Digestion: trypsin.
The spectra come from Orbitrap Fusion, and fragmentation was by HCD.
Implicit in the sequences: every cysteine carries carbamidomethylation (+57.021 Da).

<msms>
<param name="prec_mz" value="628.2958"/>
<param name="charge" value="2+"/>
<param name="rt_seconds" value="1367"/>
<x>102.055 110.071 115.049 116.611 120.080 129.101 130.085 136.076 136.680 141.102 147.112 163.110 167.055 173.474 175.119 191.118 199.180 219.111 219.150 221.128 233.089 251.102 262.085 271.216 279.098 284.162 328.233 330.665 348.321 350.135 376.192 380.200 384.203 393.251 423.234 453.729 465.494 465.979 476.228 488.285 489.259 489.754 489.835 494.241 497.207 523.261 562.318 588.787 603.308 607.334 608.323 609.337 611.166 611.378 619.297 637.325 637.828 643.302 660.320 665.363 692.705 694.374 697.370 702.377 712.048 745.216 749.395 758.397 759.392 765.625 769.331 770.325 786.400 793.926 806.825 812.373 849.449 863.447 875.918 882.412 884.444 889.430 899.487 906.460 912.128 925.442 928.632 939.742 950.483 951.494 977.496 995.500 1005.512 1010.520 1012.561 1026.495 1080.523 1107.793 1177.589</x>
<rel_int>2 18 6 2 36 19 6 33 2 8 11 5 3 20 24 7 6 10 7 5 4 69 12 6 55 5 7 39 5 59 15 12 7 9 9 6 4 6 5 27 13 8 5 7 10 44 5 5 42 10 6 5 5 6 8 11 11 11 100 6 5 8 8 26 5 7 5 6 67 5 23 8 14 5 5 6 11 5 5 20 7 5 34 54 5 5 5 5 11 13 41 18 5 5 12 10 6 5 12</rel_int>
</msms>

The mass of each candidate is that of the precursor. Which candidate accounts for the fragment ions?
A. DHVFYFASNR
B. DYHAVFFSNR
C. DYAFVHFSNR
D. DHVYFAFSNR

Option: C; peptide: DYAFVHFSNR. b and y ions that find a matching peak: 2 for A, 6 for B, 14 for C and 3 for D.

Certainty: 99%
Assigned peaks:
imm. H	110.071
imm. F	120.080
imm. Y	136.076
y1	175.119
int(AF-CO)	191.118
int(AF)	219.111
a2	251.102
b2	279.098
y5++	330.665
b3	350.135
y3	376.192
y6++	380.200
int(FVH)	384.203
y7++	453.729
y8++	489.259
b4	497.207
y4	523.261
prec-H2O++	619.297
y5-NH3	643.302
y5	660.320
y6	759.392
y7-NH3	889.430
y7	906.460
y8	977.496